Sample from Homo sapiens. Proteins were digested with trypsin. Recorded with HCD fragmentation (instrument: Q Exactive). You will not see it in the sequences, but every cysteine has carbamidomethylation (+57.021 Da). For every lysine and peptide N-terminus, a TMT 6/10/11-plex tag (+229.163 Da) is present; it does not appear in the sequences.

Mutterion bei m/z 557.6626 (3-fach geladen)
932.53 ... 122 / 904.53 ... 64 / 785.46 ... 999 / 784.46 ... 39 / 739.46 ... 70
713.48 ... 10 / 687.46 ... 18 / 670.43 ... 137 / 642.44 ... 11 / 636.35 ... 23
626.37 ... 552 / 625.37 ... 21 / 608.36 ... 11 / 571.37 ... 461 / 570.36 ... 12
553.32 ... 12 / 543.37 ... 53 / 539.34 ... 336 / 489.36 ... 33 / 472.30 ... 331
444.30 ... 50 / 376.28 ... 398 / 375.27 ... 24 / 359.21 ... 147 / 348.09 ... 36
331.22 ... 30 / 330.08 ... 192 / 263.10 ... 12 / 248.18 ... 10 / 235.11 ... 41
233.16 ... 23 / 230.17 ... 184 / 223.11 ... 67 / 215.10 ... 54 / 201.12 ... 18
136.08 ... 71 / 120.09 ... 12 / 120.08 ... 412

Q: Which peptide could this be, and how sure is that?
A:
  ELVVDFLSYK 99%

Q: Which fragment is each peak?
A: 376.28 y1 | 539.34 y2 | 626.37 y3 | 739.46 y4 | 359.21 b1 | 472.30 b2 | 571.37 b3 | 670.43 b4 | 785.46 b5 | 932.53 b6 | 608.36 y3-H2O | 331.22 a1 | 444.30 a2 | 543.37 a3 | 642.44 a4 | 904.53 a6 | 201.12 LS internal | 215.10 VD internal | 235.11 DF-CO internal | 263.10 DF internal | 120.08 immonium F | 136.08 immonium Y | 230.17 intact tag

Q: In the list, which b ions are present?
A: b1, b2, b3, b4, b5 and b6.

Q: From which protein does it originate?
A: Bcl-2-like protein 1 (BCL2L1, Q07817), residues 7 to 16.

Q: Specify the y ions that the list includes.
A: y1, y2, y3 and y4.